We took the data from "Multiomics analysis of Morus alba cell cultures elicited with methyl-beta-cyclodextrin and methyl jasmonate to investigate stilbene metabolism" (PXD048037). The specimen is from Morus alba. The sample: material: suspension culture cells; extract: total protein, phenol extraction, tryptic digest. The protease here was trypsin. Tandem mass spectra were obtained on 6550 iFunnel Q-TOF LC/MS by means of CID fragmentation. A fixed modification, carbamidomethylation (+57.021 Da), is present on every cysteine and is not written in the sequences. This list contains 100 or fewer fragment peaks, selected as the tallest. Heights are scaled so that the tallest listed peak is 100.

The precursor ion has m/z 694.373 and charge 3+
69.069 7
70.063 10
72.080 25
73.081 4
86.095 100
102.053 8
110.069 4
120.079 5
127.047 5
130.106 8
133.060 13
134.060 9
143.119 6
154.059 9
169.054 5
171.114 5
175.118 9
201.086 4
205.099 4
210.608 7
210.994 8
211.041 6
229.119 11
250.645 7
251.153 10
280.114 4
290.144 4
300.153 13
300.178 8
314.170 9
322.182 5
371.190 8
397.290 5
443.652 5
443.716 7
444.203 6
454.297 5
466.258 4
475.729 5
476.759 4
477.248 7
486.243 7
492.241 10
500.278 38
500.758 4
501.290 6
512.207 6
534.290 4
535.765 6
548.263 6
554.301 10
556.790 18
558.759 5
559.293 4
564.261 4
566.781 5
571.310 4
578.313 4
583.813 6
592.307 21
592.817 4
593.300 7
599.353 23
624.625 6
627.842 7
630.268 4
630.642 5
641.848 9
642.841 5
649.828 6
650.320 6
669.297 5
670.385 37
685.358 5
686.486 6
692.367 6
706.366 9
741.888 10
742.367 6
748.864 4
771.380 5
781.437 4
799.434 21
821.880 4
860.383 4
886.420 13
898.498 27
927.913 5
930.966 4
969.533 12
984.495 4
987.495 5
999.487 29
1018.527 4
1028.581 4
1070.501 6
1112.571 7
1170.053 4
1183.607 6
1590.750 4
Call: IHANSFTDIIAVEAVPLDR
Conf.: confident, 99%
Alternatives: none found
Modified residues: none
Elemental formula: C93H149N25O29
Theoretical neutral mass: 2080.0953 Da
Backbone bonds with an ion: 14 of 18
Precursor neutral mass: 2080.097 Da
Peptide ends: one end was not made by the enzyme
Matched peaks: 70.063: P immonium, 72.080: V immonium, 86.095: L/I immonium, 110.069: H immonium, 120.079: F immonium, 143.119: int(AV-CO), 171.114: int(AV), 175.118: y(1), 201.086: int(EA), 229.119: int(DI), 250.645: y(4)++, 251.153: b(2), 290.144: y(2), 300.153: int(AVE), 300.178: y(5)++, 322.182: b(3), 371.190: int(AVEA), 476.759: y(9)-NH3++, 500.278: y(4), 556.790: b(10)++, 592.307: b(11)++, 599.353: y(5), 641.848: b(12)++, 670.385: y(6), 706.366: b(13)++, 741.888: b(14)++, 771.380: b(7), 799.434: y(7), 886.420: b(8), 898.498: y(8), 969.533: y(9), 984.495: y(18)++, 999.487: b(9), 1112.571: b(10), 1183.607: b(11)